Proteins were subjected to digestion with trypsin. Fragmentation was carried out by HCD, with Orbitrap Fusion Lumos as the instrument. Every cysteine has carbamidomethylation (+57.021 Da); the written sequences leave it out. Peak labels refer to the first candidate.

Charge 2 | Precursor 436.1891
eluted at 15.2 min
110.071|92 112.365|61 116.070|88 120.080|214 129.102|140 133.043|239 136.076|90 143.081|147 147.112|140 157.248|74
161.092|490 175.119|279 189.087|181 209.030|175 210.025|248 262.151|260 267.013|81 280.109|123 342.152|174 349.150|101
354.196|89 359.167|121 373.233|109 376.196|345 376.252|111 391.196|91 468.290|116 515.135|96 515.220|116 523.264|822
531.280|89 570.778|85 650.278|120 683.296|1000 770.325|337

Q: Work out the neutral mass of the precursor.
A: 870.364 Da, the result of (m/z minus 1.00728) times 2.

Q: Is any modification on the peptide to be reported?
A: None to report.

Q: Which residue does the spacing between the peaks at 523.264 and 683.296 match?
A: Subtraction gives 160.032, which matches the residue mass of cysteine (C) with carbamidomethylation (160.031).

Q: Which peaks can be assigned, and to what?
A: y1 +R 175.119, y2 +S 262.151, y3 +N 376.196, y4 +F 523.264, y5 +C 683.296, y5²⁺ 342.152, y6 +S 770.325, b2 +TS 189.087, y3-NH3 359.167, a2 161.092, int FNS 349.150, F immonium 120.080, C(cam) immonium 133.043

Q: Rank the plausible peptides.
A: TSCFNSR (confident)

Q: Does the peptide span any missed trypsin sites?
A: No site was missed.

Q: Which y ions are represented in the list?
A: y1, y2, y3, y4, y5 and y6.

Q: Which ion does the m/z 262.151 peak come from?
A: The ion observed at m/z 262.151 is y2. It represents the last 2 residues (SR), charge 1+.